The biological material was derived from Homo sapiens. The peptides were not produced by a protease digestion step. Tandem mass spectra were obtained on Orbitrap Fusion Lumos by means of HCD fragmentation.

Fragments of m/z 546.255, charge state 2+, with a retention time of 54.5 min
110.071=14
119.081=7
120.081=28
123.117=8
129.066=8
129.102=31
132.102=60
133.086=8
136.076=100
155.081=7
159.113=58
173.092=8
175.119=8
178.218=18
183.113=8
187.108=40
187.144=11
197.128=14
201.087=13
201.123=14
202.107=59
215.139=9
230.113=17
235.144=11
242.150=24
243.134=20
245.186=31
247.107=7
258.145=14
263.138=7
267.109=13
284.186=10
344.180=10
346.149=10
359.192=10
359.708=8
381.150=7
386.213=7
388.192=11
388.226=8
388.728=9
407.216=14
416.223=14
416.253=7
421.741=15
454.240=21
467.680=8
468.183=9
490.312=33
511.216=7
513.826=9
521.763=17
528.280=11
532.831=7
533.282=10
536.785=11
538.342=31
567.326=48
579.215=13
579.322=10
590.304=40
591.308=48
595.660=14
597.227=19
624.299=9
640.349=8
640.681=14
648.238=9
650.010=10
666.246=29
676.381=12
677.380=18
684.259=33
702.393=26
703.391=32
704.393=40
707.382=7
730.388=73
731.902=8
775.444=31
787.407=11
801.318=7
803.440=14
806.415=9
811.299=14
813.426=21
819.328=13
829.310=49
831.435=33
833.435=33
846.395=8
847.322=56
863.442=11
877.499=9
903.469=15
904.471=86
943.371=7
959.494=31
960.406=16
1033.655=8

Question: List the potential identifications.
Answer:
* EHNSESYLL | 99%

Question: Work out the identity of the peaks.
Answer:
imm. H: 110.071
y1: 132.102
imm. Y: 136.076
y2: 245.186
b2: 267.109
b3: 381.150
b4: 468.183
b5-H2O: 579.215
b5: 597.227
b6-H2O: 666.246
b6: 684.259
a7: 819.328
b7-H2O: 829.310
b7: 847.322
b8-NH3: 943.371
b8: 960.406

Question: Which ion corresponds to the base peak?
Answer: The peak at m/z 136.076 is assigned to imm. Y, which represents the immonium ion of tyrosine.

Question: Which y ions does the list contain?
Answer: y1 and y2.

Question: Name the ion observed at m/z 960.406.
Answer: The peak at m/z 960.406 is assigned to b8, which represents the first 8 residues (EHNSESYL), charge 1+.